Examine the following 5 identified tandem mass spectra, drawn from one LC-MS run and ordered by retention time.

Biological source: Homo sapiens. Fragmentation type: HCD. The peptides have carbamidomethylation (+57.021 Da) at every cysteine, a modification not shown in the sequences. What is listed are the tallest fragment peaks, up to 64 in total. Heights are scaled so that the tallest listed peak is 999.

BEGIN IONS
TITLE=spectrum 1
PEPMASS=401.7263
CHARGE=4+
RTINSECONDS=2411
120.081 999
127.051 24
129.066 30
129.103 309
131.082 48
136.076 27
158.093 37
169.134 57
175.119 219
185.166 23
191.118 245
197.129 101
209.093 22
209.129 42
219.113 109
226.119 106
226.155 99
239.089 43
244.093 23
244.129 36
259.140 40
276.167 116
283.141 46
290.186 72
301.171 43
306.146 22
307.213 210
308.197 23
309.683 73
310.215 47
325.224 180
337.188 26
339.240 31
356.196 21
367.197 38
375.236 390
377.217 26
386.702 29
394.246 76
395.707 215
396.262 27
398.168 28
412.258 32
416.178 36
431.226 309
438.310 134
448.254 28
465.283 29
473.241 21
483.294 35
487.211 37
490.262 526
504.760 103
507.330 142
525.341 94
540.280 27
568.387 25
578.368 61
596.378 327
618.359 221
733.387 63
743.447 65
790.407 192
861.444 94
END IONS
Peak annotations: {"175.119": "y1", "276.167": "y2", "375.236": "y3", "490.262": "y4", "618.359": "y5", "309.683": "y5^2+", "733.387": "y6", "367.197": "y6^2+", "790.407": "y7", "395.707": "y7^2+", "861.444": "y8", "431.226": "y8^2+", "504.760": "y9^2+", "540.280": "y10^2+", "226.155": "b2", "325.224": "b3", "438.310": "b4", "525.341": "b5", "596.378": "b6", "743.447": "b7", "158.093": "y1-NH3", "259.140": "y2-NH3", "473.241": "y4-NH3", "301.171": "y5-NH3^2+", "386.702": "y7-H2O^2+", "209.129": "b2-NH3", "307.213": "b3-H2O", "308.197": "b3-NH3", "507.330": "b5-H2O", "578.368": "b6-H2O", "568.387": "a6", "129.066": "internal AG", "169.134": "internal PV-CO", "191.118": "internal AF-CO", "197.129": "internal PV", "219.113": "internal AF", "244.093": "internal AGD", "244.129": "internal DK", "306.146": "internal SAF", "310.215": "internal PVI", "416.178": "internal GDKD", "120.081": "imm. F"}
Match: KPVISAFAGDKDVTR
Est. probability: 99%
Lower-ranked matches: none in contention
Modifications: none | Formula: C71H118N20O22 | Calculated monoisotopic mass: 1602.8730 Da | Mass error: +2.0 ppm | Neutral mass: 1602.876 Da | Residues whose order the peaks leave open: K1-P2

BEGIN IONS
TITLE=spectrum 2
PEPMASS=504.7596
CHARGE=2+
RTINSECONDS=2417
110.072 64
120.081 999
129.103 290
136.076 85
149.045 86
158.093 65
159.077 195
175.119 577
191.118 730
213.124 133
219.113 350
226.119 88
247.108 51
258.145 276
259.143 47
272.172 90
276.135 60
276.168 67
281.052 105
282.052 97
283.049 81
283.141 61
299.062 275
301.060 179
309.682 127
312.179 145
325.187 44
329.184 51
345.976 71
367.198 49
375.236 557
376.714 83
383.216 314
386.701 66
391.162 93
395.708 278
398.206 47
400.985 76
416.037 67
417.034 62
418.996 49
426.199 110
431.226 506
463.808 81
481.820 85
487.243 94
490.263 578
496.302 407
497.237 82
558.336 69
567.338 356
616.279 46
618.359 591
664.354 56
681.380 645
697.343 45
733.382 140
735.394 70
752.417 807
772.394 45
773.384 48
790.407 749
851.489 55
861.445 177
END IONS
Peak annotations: {"175.119": "y1", "276.168": "y2", "375.236": "y3", "490.263": "y4", "618.359": "y5", "309.682": "y5^2+", "733.382": "y6", "367.198": "y6^2+", "790.407": "y7", "395.708": "y7^2+", "861.445": "y8", "431.226": "y8^2+", "219.113": "b2", "276.135": "b3", "391.162": "b4", "158.093": "y1-NH3", "259.143": "y2-NH3", "772.394": "y7-H2O", "773.384": "y7-NH3", "386.701": "y7-H2O^2+", "616.279": "b6-H2O", "191.118": "a2", "120.081": "imm. F"}
Match: FAGDKDVTR
Est. probability: 99%
Lower-ranked matches: none in contention
Modifications: none | Formula: C43H69N13O15 | Calculated monoisotopic mass: 1007.5036 Da | Mass error: +1.0 ppm | Neutral mass: 1007.505 Da | Residues whose order the peaks leave open: none

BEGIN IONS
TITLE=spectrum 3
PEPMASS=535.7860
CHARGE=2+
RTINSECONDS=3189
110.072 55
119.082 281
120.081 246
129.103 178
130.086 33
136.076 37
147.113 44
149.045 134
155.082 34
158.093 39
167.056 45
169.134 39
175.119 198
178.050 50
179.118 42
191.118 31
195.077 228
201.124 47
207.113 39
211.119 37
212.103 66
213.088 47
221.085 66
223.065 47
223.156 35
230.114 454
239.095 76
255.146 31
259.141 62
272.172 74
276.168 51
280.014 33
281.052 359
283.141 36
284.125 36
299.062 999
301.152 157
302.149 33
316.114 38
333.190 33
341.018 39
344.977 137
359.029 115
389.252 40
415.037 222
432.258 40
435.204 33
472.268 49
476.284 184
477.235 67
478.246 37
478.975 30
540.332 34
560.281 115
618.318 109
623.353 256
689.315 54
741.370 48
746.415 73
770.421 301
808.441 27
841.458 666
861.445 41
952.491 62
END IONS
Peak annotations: {"175.119": "y1", "276.168": "y2", "389.252": "y3", "476.284": "y4", "623.353": "y5", "770.421": "y6", "841.458": "y7", "230.114": "b2", "301.152": "b3", "158.093": "y1-NH3", "259.141": "y2-NH3", "952.491": "y8-NH3", "212.103": "b2-H2O", "213.088": "b2-NH3", "283.141": "b3-H2O", "284.125": "b3-NH3", "120.081": "imm. F"}
Match: TQAFFSITR
Est. probability: 99%
Lower-ranked matches: none in contention
Modifications: none | Formula: C49H75N13O14 | Calculated monoisotopic mass: 1069.5556 Da | Mass error: +1.7 ppm | Neutral mass: 1069.557 Da | Residues whose order the peaks leave open: T1-Q2

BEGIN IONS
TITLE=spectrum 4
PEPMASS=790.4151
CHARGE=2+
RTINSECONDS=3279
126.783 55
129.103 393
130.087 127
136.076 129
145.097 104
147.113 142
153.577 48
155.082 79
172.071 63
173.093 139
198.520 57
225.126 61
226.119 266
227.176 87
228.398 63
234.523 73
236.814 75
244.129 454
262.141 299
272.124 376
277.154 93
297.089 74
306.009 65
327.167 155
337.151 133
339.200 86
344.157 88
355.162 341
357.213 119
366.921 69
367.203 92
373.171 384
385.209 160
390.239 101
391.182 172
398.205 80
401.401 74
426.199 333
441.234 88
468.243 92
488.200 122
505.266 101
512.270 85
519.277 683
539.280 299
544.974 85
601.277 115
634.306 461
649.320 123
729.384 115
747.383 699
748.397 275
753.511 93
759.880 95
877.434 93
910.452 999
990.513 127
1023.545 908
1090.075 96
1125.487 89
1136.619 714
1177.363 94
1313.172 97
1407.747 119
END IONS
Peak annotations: {"147.113": "y1", "262.141": "y2", "391.182": "y3", "519.277": "y4", "634.306": "y5", "747.383": "y6", "910.452": "y7", "1023.545": "y8", "512.270": "y8^2+", "1136.619": "y9", "1407.747": "y12", "173.093": "b2", "129.103": "y1-H2O", "130.087": "y1-NH3", "244.129": "y2-H2O", "373.171": "y3-H2O", "729.384": "y6-H2O", "155.082": "b2-H2O", "426.199": "b5-H2O", "539.280": "b6-H2O", "145.097": "a2", "227.176": "internal LL", "272.124": "internal N[Deamidated]GV", "277.154": "internal LY", "357.213": "internal LDK", "385.209": "internal N[Deamidated]GVL", "390.239": "internal LLY", "488.200": "internal DKED", "505.266": "internal LYLD", "136.076": "imm. Y"}
Match: ATN[Deamidated]GVLLYLDKEDK
Est. probability: 99%
Lower-ranked matches: none in contention
Modifications: deamidation on N3 | Formula: C70H114N16O25 | Calculated monoisotopic mass: 1578.8141 Da | Mass error: +1.0 ppm | Neutral mass: 1578.816 Da | Residues whose order the peaks leave open: A1-T2, N3-V5

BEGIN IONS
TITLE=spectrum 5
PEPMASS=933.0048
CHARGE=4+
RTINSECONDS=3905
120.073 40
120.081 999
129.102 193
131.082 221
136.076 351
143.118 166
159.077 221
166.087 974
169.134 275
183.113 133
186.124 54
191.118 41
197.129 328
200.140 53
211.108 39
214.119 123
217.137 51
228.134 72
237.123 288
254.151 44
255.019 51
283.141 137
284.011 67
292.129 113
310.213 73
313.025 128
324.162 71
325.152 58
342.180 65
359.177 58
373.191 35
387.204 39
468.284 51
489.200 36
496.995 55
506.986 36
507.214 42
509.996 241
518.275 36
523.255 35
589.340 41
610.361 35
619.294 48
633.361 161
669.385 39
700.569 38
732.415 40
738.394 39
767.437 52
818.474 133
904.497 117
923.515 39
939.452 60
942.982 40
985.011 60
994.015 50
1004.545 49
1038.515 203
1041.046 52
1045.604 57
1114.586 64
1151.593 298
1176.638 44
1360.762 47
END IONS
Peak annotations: {"166.087": "y1", "237.123": "y2", "324.162": "y3", "633.361": "y6", "818.474": "y8", "1045.604": "y10", "1176.638": "y11", "939.452": "b8", "1038.515": "b9", "1151.593": "b10", "942.982": "b16^2+", "1360.762": "b12-H2O", "985.011": "b17-NH3^2+", "1041.046": "b18-H2O^2+", "143.118": "a2", "131.082": "internal SA-CO", "159.077": "internal SA", "169.134": "internal PV-CO", "186.124": "internal GK", "197.129": "internal PV", "200.140": "internal QV-CO", "214.119": "internal VN", "228.134": "internal QV", "292.129": "internal YQ", "310.213": "internal PVI", "342.180": "internal QVN", "359.177": "internal NLM", "468.284": "internal PVISA", "120.081": "imm. F", "136.076": "imm. Y"}
Match: GIYSFSFHVIKVYQSQTIQVNLMLNGKPVISAF
Est. probability: 90%
Lower-ranked matches: none in contention
Modifications: none | Formula: C175H270N42O46S | Calculated monoisotopic mass: 3727.9800 Da | Mass error: +2.7 ppm | Neutral mass: 3727.990 Da | Residues whose order the peaks leave open: G1-H8, K11-Q16, T17-L22, L24-N25, G26-K27, P28-I30